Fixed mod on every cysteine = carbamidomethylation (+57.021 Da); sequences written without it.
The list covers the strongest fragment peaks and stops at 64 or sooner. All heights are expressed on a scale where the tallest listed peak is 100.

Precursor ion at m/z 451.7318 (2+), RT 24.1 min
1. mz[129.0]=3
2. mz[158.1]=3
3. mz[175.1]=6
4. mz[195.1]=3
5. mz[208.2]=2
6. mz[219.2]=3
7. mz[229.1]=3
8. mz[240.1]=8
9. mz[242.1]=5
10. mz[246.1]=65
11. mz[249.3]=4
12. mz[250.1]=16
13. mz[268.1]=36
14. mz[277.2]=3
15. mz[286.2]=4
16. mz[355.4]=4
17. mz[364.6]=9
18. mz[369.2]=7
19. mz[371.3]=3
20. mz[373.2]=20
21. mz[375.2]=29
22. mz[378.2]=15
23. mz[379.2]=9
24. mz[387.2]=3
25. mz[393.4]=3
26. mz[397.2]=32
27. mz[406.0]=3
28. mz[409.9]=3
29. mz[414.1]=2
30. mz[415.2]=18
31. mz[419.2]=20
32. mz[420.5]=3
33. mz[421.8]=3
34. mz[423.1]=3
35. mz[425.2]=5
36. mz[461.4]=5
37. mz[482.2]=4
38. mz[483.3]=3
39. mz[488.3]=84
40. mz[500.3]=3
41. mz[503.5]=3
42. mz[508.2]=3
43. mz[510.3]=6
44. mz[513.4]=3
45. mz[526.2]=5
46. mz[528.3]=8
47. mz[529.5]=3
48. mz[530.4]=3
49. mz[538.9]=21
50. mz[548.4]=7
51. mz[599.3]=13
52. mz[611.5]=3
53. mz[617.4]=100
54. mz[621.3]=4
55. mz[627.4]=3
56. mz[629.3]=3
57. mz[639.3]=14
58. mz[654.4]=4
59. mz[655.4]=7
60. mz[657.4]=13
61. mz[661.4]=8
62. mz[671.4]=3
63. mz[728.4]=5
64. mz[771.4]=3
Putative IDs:
1) EK[Formyl]ELEAR, 45%
2) [Formyl]-EKELEAR, 40%
Neutral mass: 901.449 Da
Matched peaks (best match): y5 at 617.4; y4 at 488.3; y2 at 246.1; b2-H2O at 268.1; b3-H2O at 397.2; y3 at 375.2; b3 at 415.2; y6-H2O(2+) at 378.2; b5-H2O at 639.3; b5 at 657.4; y5-H2O at 599.3; b6(2+) at 364.6; b4 at 528.3; y1 at 175.1; b4-H2O at 510.3; b6 at 728.4; b2 at 286.2; a4 at 500.3; a5 at 629.3; y1-NH3 at 158.1

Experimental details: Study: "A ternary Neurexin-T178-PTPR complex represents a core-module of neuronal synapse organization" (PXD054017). Organisms in this study: Mus musculus and Rattus norvegicus. Conditions of this sample: material: brain membrane fraction; treatment: affinity purification with anti-TAFA2; method: Orbitrap Elite, CID top10. The proteins were cleaved with trypsin. For these spectra the fragmentation method was CID. Low-resolution MS/MS; allow 0.5 m/z on fragment masses.